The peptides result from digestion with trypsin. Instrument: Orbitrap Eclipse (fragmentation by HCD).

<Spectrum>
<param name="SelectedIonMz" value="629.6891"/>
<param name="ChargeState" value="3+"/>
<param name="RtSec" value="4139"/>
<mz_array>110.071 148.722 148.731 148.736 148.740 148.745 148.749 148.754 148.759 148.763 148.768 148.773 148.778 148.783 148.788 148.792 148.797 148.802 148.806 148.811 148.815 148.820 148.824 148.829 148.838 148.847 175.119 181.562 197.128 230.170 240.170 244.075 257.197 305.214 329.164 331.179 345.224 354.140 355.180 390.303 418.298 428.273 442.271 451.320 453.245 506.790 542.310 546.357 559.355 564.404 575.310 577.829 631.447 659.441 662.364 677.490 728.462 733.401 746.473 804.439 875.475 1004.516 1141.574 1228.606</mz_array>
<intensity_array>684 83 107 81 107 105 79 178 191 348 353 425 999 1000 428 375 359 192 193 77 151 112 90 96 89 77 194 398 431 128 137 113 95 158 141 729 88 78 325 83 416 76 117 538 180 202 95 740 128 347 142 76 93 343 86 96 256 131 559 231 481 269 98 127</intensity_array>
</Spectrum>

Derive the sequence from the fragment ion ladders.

At charge 3+, a precursor m/z of 629.6891 gives a neutral mass of 1886.045 Da.

y series read C-terminus first; origin at water plus a proton (19.018):
y1 175.119: +156.101 = R
y3 345.224: +170.105 = maybe A + V, or G + L/I; order not shown
y5 559.355: +214.131 = maybe L/I + T; order not shown
y6 662.364: +103.009 = C
y7 733.401: +71.037 = A
y8 804.439: +71.038 = A
y9 875.475: +71.036 = A
y10 1004.516: +129.041 = E
y11 1141.574: +137.058 = H
y12 1228.606: +87.032 = S
Step from the last y ion to MH+: 658.45 = a stretch of undetermined residues

b series read N-terminus first; origin at a proton (1.007):
b1 418.298: +417.291 = L/I with the terminal +304.21
b2 546.357: +128.059 = Q
b3 659.441: +113.084 = L/I
b4 746.473: +87.032 = S

That gives (+304.21)-LQLSHEAAAC<214.131><170.105>R; these steps do not settle the rest. L = Leu or Ile.

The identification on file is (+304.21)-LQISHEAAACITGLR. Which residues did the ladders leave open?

The gap of 214.131 is IT, calculated 214.132.
The gap of 170.105 is GL, calculated 170.106.
Whole peptide: calculated 1886.037 Da, measured 1886.045.

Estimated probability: 99%
Annotated peaks: Imm-H (110.071) | y1 (175.119) | tag ion (305.214) | y3 (345.224) | internal SHE (354.140) | a1 (390.303) | b1 (418.298) | b5++ (442.271) | b6++ (506.790) | b7++ (542.310) | b2 (546.357) | y5 (559.355) | b8++ (577.829) | a3 (631.447) | b3 (659.441) | y6 (662.364) | b4-H2O (728.462) | y7 (733.401) | b4 (746.473) | y8 (804.439) | y9 (875.475) | y10 (1004.516) | y11 (1141.574) | y12 (1228.606)